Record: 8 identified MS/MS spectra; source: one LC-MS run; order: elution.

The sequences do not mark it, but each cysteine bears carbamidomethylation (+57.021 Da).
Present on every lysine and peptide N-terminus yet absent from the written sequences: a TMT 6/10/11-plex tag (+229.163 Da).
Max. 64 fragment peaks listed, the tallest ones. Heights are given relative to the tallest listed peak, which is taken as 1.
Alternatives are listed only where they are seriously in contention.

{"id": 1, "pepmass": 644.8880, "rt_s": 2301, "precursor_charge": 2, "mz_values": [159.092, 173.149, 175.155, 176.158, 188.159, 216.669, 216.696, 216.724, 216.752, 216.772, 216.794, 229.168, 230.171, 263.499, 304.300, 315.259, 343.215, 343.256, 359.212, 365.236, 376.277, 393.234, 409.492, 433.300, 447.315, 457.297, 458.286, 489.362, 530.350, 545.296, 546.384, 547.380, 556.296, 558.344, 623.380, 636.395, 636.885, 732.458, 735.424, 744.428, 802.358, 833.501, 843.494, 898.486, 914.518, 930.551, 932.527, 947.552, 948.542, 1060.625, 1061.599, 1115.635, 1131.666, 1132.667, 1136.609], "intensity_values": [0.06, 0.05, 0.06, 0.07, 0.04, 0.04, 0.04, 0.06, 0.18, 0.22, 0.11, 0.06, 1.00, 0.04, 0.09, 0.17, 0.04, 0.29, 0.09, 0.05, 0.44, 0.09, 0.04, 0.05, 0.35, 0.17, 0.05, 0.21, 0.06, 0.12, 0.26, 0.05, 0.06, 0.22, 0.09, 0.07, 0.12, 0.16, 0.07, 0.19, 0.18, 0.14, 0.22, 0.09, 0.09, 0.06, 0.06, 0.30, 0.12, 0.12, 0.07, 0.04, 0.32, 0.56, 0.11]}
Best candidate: EWTPLGK (confidence 0.90)
Calculated monoisotopic mass: 1287.7593 Da | Share of listed intensity explained: 26%
Ion assignments: {"y1": 376.277, "y2": 433.300, "y3": 546.384, "y6": 930.551, "b1": 359.212, "b2": 545.296, "immonium W": 159.092, "intact tag": 230.171}
Looks chimeric with: INTWVAK, charge 2, m/z 645.40; its peaks: y2 447.315, b2 457.297, b3 558.344, y4 732.458, b4 744.428, b5 843.494, y6 947.552

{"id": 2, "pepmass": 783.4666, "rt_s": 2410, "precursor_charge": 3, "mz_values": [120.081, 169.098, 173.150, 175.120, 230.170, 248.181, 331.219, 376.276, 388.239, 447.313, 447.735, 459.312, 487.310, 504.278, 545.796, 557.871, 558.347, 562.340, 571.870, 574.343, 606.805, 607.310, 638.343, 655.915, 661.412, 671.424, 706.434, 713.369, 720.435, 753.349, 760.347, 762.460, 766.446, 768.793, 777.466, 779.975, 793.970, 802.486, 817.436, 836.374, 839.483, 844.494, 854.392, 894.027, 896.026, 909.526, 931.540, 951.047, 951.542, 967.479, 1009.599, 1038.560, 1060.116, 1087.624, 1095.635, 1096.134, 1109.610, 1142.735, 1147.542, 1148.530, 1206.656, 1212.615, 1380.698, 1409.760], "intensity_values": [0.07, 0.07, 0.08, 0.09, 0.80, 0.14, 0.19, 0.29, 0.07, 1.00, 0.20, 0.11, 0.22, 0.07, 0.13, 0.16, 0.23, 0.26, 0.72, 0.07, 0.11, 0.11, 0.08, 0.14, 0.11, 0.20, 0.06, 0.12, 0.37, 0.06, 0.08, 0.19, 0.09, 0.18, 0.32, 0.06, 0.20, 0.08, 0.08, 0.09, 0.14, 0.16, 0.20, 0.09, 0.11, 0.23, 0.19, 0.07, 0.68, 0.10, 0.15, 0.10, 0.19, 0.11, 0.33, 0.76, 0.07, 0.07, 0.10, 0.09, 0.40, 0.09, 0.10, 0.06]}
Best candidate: TGVAINKPAEFTVDAK (confidence 0.99)
Calculated monoisotopic mass: 2347.3720 Da | Share of listed intensity explained: 65%
Ion assignments: {"y1": 376.276, "y2": 447.313, "y3": 562.340, "y4": 661.412, "y5": 762.460, "y6": 909.526, "y7": 1038.560, "y8": 1109.610, "y9": 1206.656, "y11^2": 839.483, "y12^2": 896.026, "y13^2": 931.540, "y15^2": 1009.599, "b1": 331.219, "b2": 388.239, "b3": 487.310, "b4": 558.347, "b5": 671.424, "b7": 1142.735, "b7^2": 571.870, "b9^2": 655.915, "b10^2": 720.435, "b11^2": 793.970, "b12^2": 844.494, "b13^2": 894.027, "b14^2": 951.542, "a3": 459.312, "prec-H2O^3": 777.466, "internal PA": 169.098, "immonium F": 120.081, "intact tag": 230.170}

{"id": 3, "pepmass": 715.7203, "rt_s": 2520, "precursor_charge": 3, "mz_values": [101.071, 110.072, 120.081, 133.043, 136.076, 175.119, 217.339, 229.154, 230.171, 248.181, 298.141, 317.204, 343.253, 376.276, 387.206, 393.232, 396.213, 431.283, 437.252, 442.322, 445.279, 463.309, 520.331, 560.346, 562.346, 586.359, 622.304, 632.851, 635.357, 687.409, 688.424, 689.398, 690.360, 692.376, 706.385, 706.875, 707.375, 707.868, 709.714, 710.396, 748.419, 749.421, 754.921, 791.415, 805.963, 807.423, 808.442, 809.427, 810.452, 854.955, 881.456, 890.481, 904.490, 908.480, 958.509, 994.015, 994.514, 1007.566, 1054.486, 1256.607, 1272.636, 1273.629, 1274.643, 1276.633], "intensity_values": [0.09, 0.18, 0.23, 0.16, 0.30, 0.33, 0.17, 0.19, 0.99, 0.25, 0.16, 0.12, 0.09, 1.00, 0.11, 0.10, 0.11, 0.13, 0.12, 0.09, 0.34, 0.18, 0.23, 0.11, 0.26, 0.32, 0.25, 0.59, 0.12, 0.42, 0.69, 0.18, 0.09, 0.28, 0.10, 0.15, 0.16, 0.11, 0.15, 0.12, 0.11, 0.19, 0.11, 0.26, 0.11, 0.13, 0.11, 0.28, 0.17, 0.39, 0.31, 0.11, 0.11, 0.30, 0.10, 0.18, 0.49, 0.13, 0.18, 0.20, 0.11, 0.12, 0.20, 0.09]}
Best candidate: SQSKPYDIMAEVYR (confidence 0.99)
Calculated monoisotopic mass: 2144.1342 Da | Share of listed intensity explained: 30%
Ion assignments: {"y1": 175.119, "y3": 437.252, "y7": 881.456, "y10": 1256.607, "b1": 317.204, "b4^2": 445.279, "b7^2": 632.851, "b8^2": 689.398, "b9^2": 754.921, "b11^2": 854.955, "b12^2": 904.490, "prec-H2O^3": 709.714, "immonium Q": 101.071, "immonium Y": 136.076, "intact tag": 230.171}

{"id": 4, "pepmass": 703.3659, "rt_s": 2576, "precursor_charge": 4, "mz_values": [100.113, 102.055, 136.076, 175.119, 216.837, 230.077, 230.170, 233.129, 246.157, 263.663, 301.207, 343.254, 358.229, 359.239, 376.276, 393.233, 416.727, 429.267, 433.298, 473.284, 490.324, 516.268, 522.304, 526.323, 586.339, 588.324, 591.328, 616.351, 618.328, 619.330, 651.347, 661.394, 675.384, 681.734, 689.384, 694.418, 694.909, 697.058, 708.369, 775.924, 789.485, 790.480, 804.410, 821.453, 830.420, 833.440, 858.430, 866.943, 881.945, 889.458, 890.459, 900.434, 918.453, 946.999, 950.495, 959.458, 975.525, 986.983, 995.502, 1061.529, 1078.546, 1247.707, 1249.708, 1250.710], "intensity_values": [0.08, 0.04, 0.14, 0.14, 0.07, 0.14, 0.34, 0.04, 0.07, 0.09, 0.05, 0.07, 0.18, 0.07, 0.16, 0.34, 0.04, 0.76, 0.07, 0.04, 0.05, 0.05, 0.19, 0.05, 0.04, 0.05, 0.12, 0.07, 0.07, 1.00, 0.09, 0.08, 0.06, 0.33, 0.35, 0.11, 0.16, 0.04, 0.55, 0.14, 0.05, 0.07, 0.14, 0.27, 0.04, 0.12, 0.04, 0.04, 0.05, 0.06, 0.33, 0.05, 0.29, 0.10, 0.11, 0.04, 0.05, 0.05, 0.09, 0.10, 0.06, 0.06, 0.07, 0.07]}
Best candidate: QAPYDNLNDKDQELGEYLAR (confidence 0.99)
Calculated monoisotopic mass: 2809.4288 Da | Share of listed intensity explained: 57%
Ion assignments: {"y1": 175.119, "y2": 246.157, "y3": 359.239, "y4": 522.304, "y5": 651.347, "y6": 708.369, "y7": 821.453, "y8": 950.495, "y9": 1078.546, "y11^2": 775.924, "y12^2": 833.440, "y13^2": 890.459, "y14^2": 946.999, "y16^2": 1061.529, "b1": 358.229, "b2": 429.267, "b3": 526.323, "b4": 689.384, "b5": 804.410, "b6": 918.453, "b11^2": 866.943, "b13^2": 995.502, "y13-NH3^2": 881.945, "b11-NH3^2": 858.430, "b13-NH3^2": 986.983, "internal DN": 230.077, "internal DKD": 588.324, "immonium E": 102.055, "immonium Y": 136.076, "intact tag": 230.170}

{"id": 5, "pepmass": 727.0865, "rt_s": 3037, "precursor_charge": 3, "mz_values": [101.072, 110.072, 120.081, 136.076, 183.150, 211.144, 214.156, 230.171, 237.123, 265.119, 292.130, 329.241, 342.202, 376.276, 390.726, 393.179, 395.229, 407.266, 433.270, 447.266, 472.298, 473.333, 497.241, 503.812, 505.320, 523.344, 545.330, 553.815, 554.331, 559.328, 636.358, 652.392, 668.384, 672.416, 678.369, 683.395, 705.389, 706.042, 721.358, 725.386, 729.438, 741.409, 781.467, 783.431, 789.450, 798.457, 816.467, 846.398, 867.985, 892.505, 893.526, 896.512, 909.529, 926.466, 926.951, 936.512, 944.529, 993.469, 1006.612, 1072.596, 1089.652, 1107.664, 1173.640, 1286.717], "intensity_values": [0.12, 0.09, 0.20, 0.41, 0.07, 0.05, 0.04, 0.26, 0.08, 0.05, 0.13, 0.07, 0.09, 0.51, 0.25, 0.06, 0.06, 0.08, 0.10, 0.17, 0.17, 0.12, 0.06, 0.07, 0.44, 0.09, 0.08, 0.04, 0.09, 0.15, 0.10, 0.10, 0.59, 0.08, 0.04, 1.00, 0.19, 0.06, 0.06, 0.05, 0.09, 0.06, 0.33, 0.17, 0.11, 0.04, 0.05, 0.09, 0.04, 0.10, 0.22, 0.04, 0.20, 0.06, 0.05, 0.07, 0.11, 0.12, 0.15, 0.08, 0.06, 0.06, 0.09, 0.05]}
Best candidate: ELPNPLLTYQLYEK (confidence 0.99)
Calculated monoisotopic mass: 2178.2342 Da | Share of listed intensity explained: 59%
Ion assignments: {"y1": 376.276, "y2": 505.320, "y3": 668.384, "y4": 781.467, "y5": 909.529, "y6": 1072.596, "y7": 1173.640, "y8": 1286.717, "b2": 472.298, "b4": 683.395, "b6": 893.526, "b7": 1006.612, "b8": 1107.664, "y5-NH3": 892.505, "b8-H2O": 1089.652, "internal LP-CO": 183.150, "internal LP": 211.144, "internal TY-CO": 237.123, "internal TY": 265.119, "internal YQ": 292.130, "internal TYQ": 393.179, "immonium Q": 101.072, "immonium Y": 136.076, "intact tag": 230.171}
Looks chimeric with: ISELGSQLSDEAVEDGLFHEFK, charge 4, m/z 727.88; its peaks: y2 523.344, b3 559.328, y3 652.392, b4 672.416, b5 729.438, y4 789.450, b6 816.467, y5 936.512, b7 944.529

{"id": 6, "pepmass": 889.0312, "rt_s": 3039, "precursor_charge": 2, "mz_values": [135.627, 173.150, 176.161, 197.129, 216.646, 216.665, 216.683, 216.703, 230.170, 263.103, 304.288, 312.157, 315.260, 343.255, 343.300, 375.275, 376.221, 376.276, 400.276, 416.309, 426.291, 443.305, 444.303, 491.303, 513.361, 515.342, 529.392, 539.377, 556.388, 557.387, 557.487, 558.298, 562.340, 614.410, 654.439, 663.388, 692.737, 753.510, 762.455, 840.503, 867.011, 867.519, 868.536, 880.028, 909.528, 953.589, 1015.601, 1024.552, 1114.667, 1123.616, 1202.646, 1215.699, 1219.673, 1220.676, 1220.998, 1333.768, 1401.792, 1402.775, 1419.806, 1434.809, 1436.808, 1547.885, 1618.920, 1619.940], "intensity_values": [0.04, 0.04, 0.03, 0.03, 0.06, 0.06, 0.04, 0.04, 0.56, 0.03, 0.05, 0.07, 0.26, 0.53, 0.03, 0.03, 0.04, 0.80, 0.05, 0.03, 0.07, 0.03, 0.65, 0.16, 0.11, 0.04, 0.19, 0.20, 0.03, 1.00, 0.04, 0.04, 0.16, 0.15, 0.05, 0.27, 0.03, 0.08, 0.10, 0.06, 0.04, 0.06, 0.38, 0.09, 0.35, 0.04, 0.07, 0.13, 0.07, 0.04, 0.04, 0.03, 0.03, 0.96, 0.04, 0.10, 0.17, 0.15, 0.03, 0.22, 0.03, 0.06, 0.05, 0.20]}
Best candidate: ITLPVDFVTADK (confidence 0.99)
Calculated monoisotopic mass: 1776.0439 Da | Share of listed intensity explained: 81%
Ion assignments: {"y1": 376.276, "y2": 491.303, "y3": 562.340, "y4": 663.388, "y5": 762.455, "y6": 909.528, "y7": 1024.552, "y8": 1123.616, "y9": 1220.676, "y10": 1333.768, "y11": 1434.809, "b1": 343.255, "b2": 444.303, "b3": 557.387, "b4": 654.439, "b5": 753.510, "b6": 868.536, "b7": 1015.601, "b8": 1114.667, "b11": 1401.792, "b2-H2O": 426.291, "b3-H2O": 539.377, "a1": 315.260, "a2": 416.309, "a3": 529.392, "prec-H2O^2": 880.028, "internal PV": 197.129, "internal DF": 263.103, "internal PVD": 312.157, "intact tag": 230.170}

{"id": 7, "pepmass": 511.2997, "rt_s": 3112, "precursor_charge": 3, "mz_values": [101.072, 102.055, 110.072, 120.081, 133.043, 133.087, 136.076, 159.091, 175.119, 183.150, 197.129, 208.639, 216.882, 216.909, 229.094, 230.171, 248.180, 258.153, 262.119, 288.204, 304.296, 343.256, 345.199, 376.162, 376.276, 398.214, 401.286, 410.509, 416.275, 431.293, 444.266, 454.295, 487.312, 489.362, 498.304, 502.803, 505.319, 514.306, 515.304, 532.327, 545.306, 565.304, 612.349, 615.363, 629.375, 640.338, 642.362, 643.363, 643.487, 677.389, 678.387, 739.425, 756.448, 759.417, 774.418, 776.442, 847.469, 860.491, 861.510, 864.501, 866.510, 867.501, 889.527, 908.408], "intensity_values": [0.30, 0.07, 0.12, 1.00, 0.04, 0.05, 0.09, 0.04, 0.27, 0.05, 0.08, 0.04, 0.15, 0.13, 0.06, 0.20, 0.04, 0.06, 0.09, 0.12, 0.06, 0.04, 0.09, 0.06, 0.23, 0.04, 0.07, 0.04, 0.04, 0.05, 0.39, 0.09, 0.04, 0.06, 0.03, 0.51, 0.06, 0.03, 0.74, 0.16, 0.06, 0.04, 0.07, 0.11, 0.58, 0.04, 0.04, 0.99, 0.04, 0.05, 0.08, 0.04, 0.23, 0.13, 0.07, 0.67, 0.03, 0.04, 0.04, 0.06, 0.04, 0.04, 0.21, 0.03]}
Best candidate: DVAQIFNNILR (confidence 0.99)
Calculated monoisotopic mass: 1530.8721 Da | Share of listed intensity explained: 68%
Ion assignments: {"y1": 175.119, "y2": 288.204, "y3": 401.286, "y5": 629.375, "y6": 776.442, "y7": 889.527, "b1": 345.199, "b2": 444.266, "b3": 515.304, "b4": 643.363, "b5": 756.448, "y4-NH3": 498.304, "y5-NH3": 612.349, "y6-NH3": 759.417, "b5-NH3": 739.425, "a2": 416.275, "a3": 487.312, "a4": 615.363, "internal NN": 229.094, "internal FN": 262.119, "internal FNN": 376.162, "immonium Q": 101.072, "immonium F": 120.081, "intact tag": 230.171}

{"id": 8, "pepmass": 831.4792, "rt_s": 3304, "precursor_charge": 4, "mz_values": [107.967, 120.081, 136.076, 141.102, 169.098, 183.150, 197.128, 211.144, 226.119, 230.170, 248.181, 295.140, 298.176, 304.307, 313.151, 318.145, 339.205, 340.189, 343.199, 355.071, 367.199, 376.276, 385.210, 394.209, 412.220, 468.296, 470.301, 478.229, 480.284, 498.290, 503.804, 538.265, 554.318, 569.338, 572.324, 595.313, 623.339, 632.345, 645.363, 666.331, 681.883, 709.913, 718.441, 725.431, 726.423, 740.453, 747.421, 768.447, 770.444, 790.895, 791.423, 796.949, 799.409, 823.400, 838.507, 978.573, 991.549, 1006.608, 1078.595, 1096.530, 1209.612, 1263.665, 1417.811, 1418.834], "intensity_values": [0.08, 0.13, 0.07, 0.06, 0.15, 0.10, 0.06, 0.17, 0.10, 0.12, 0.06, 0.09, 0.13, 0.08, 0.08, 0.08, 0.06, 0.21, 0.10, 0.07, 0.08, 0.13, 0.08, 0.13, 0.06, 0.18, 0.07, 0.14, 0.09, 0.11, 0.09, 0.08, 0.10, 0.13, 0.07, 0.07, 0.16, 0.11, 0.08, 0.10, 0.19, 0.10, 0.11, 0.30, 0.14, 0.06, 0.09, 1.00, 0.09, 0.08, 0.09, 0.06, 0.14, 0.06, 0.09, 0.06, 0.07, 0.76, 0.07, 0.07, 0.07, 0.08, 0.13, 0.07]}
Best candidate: VEGGPVPLESSVLVAIEPAGSVPALGVTPPVR (confidence 0.90)
Calculated monoisotopic mass: 3321.8751 Da | Share of listed intensity explained: 50%
Ion assignments: {"y4": 468.296, "y5": 569.338, "y7": 725.431, "y8": 838.507, "y10": 1006.608, "y10^2": 503.804, "y15": 1417.811, "b4": 572.324, "b6": 768.447, "b8": 978.573, "b4-H2O": 554.318, "b11-H2O": 1263.665, "a6": 740.453, "internal PAG": 226.119, "internal VTP": 298.176, "internal PAGS": 313.151, "internal PALG": 339.205, "internal PLE": 340.189, "internal PAGSV": 412.220, "internal PVPLES": 623.339, "intact tag": 230.170}

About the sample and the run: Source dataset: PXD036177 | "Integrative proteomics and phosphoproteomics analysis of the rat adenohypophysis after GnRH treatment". The sample derives from Rattus norvegicus. Sample conditions: material: adenohypophysis; multiplexed conditions: negative control and GnRH (gonadorelin) treated. Protease used: trypsin. Acquisition: HCD on Q Exactive HF.